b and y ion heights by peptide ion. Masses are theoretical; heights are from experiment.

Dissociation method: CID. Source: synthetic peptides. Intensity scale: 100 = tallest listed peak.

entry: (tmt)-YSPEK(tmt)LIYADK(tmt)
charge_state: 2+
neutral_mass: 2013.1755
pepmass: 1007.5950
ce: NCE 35
mz: [376.276, 393.234, 480.266, 491.303, 532.313, 562.340, 588.855, 645.397, 654.918, 706.361, 719.440, 725.403, 726.929, 762.447, 767.966, 811.482, 819.961, 838.487, 951.571, 1063.619, 1176.703, 1289.787, 1308.829, 1437.872, 1452.850, 1523.887, 1534.925, 1621.957, 1638.914]
RelativeIntensity: [57, 9, 11, 9, 2, 12, 6, 11, 14, 11, 1, 30, 13, 5, 30, 36, 59, 15, 13, 16, 20, 31, 14, 2, 18, 13, 26, 19, 100]
annotation: ["y1+", "b1+", "b2+", "y2+", "b5++", "y3+", "b6++", "b7++", "y7++", "b4+", "y8++", "y4+", "b8++", "b9++", "y9++", "y10++", "b10++", "y5+", "y6+", "b5+", "b6+", "b7+", "y7+", "y8+", "b8+", "b9+", "y9+", "y10+", "b10+"]

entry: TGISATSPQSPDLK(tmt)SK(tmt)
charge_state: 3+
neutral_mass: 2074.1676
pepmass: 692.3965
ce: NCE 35
mz: [376.276, 410.786, 430.230, 463.308, 467.328, 531.277, 573.368, 616.884, 618.309, 680.914, 729.440, 772.956, 806.941, 823.480, 850.457, 858.998, 902.514, 930.453, 959.057]
RelativeIntensity: [2, 1, 2, 2, 6, 2, 13, 9, 4, 8, 100, 25, 2, 40, 3, 9, 18, 1, 2]
annotation: ["y1+", "y3++", "b5+", "y2+", "y4++", "b6+", "y6++", "y7++", "b7+", "y8++", "y9++", "y10++", "b14++", "y11++", "b15++", "y12++", "y13++", "b10+", "y14++"]

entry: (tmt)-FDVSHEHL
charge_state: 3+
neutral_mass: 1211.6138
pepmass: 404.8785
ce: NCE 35
mz: [132.102, 268.135, 269.161, 311.651, 361.185, 377.239, 398.203, 472.737, 492.266, 535.262, 541.267, 591.334, 622.294, 678.366, 944.468]
RelativeIntensity: [6, 15, 4, 15, 100, 4, 35, 9, 65, 18, 93, 20, 13, 8, 5]
annotation: ["y1+", "y4++", "y2+", "y5++", "y6++", "b1+", "y3+", "b6++", "b2+", "y4+", "b7++", "b3+", "y5+", "b4+", "b6+"]

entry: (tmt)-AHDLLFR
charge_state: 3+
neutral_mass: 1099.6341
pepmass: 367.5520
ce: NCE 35
mz: [175.119, 219.637, 274.681, 277.150, 301.207, 322.187, 332.195, 333.692, 390.234, 400.724, 435.271, 438.266, 548.355, 553.293, 663.382, 666.377]
RelativeIntensity: [4, 61, 2, 100, 12, 40, 3, 43, 6, 2, 91, 26, 35, 27, 20, 5]
annotation: ["y1+", "b2++", "y4++", "b3++", "b1+", "y2+", "y5++", "b4++", "b5++", "y6++", "y3+", "b2+", "y4+", "b3+", "y5+", "b4+"]

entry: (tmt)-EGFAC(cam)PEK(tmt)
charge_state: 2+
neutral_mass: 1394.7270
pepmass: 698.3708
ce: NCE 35
mz: [359.213, 376.276, 381.704, 416.234, 417.223, 505.318, 519.268, 563.303, 602.371, 634.340, 762.402, 794.370, 833.439, 891.423, 980.507, 1020.466, 1037.529]
RelativeIntensity: [22, 50, 2, 15, 2, 5, 2, 41, 100, 48, 47, 63, 38, 2, 12, 32, 50]
annotation: ["b1+", "y1+", "y4++", "b2+", "y5++", "y2+", "y7++", "b3+", "y3+", "b4+", "y4+", "b5+", "y5+", "b6+", "y6+", "b7+", "y7+"]

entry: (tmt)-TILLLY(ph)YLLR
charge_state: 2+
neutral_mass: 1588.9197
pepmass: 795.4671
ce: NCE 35
mz: [288.203, 331.218, 401.287, 444.302, 517.278, 557.386, 564.350, 573.820, 630.362, 670.470, 783.554, 807.380, 920.464, 1026.584, 1033.548, 1146.632, 1189.647, 1259.716, 1302.731, 1415.815]
RelativeIntensity: [13, 33, 5, 58, 3, 75, 15, 2, 2, 73, 30, 29, 54, 32, 100, 100, 28, 42, 39, 32]
annotation: ["y2+", "b1+", "y3+", "b2+", "y7++", "b3+", "y4+", "y8++", "y9++", "b4+", "b5+", "y5+", "y6+", "b6+", "y7+", "y8+", "b7+", "y9+", "b8+", "b9+"]

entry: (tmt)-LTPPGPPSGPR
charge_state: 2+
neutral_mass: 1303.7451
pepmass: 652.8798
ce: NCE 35
mz: [305.669, 343.254, 382.706, 416.225, 431.233, 444.302, 513.278, 610.331, 638.407, 667.352, 695.429, 764.405, 792.482, 861.458, 962.505, 976.567, 1033.588, 1130.641]
RelativeIntensity: [1, 36, 2, 9, 6, 47, 2, 6, 1, 6, 11, 12, 1, 100, 37, 4, 4, 2]
annotation: ["y6++", "b1+", "y8++", "y4+", "y9++", "b2+", "y5+", "y6+", "b4+", "y7+", "b5+", "y8+", "b6+", "y9+", "y10+", "b8+", "b9+", "b10+"]

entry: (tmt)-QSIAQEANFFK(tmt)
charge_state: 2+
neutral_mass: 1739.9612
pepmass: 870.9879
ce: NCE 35
mz: [358.229, 376.276, 428.250, 445.261, 523.344, 556.801, 558.345, 629.382, 670.413, 757.441, 784.456, 855.493, 886.483, 957.520, 984.535, 1071.563, 1112.594, 1183.631, 1218.632, 1296.715, 1365.700, 1383.747]
RelativeIntensity: [38, 39, 2, 54, 53, 1, 51, 49, 35, 58, 45, 65, 49, 32, 37, 36, 40, 100, 40, 26, 40, 60]
annotation: ["b1+", "y1+", "y5++", "b2+", "y2+", "y7++", "b3+", "b4+", "y3+", "b5+", "y4+", "y5+", "b6+", "b7+", "y6+", "b8+", "y7+", "y8+", "b9+", "y9+", "b10+", "y10+"]

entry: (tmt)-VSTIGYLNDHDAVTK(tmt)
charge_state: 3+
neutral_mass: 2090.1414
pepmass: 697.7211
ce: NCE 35
mz: [324.218, 329.239, 376.276, 416.271, 477.323, 507.775, 517.318, 576.392, 621.338, 630.402, 647.429, 665.354, 687.424, 722.867, 731.380, 758.386, 762.456, 787.922, 807.920, 838.446, 850.487, 858.444, 881.962, 899.515, 963.571, 1014.542, 1077.614, 1128.585, 1192.641, 1241.669]
RelativeIntensity: [2, 5, 24, 3, 100, 7, 8, 61, 7, 15, 85, 18, 15, 87, 7, 66, 68, 2, 35, 3, 35, 4, 10, 11, 16, 5, 11, 5, 33, 2]
annotation: ["y4++", "b1+", "y1+", "b2+", "y2+", "y7++", "b3+", "y3+", "y9++", "b4+", "y4+", "b10++", "b5+", "b11++", "y11++", "b12++", "y5+", "y12++", "b13++", "y13++", "b6+", "b14++", "y14++", "y6+", "b7+", "y7+", "b8+", "y8+", "b9+", "y9+"]

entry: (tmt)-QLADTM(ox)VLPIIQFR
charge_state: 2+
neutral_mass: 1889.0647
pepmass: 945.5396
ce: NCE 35
mz: [322.187, 358.229, 443.779, 450.246, 471.313, 542.350, 563.330, 657.377, 674.868, 676.414, 758.425, 773.467, 886.551, 905.460, 985.619, 1004.528, 1117.612, 1132.655, 1233.702, 1327.749, 1348.729, 1419.766, 1440.833, 1532.850, 1568.892, 1715.960]
RelativeIntensity: [2, 22, 4, 7, 19, 18, 8, 100, 2, 2, 14, 66, 27, 31, 11, 17, 41, 5, 53, 7, 12, 15, 5, 14, 2, 4]
annotation: ["y2+", "b1+", "y7++", "y3+", "b2+", "b3+", "y4+", "b4+", "y11++", "y5+", "b5+", "y6+", "y7+", "b6+", "y8+", "b7+", "b8+", "y9+", "y10+", "b10+", "y11+", "y12+", "b11+", "y13+", "b12+", "b13+"]

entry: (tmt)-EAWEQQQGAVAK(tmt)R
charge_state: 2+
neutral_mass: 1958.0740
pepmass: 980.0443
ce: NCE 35
mz: [359.213, 430.250, 532.377, 543.833, 603.414, 607.862, 616.329, 672.383, 702.482, 745.372, 765.423, 773.519, 800.941, 830.541, 873.430, 892.988, 958.600, 1001.489, 1086.658, 1129.548, 1186.569, 1214.717, 1257.606, 1343.759, 1356.675, 1427.712, 1529.839, 1600.876, 1784.970]
RelativeIntensity: [23, 32, 11, 8, 30, 15, 30, 7, 18, 65, 21, 9, 100, 48, 33, 40, 31, 25, 25, 29, 13, 61, 26, 35, 35, 13, 33, 27, 26]
annotation: ["b1+", "b2+", "y2+", "y8++", "y3+", "y9++", "b3+", "y10++", "y4+", "b4+", "y11++", "y5+", "y12++", "y6+", "b5+", "b12++", "y7+", "b6+", "y8+", "b7+", "b8+", "y9+", "b9+", "y10+", "b10+", "b11+", "y11+", "y12+", "b12+"]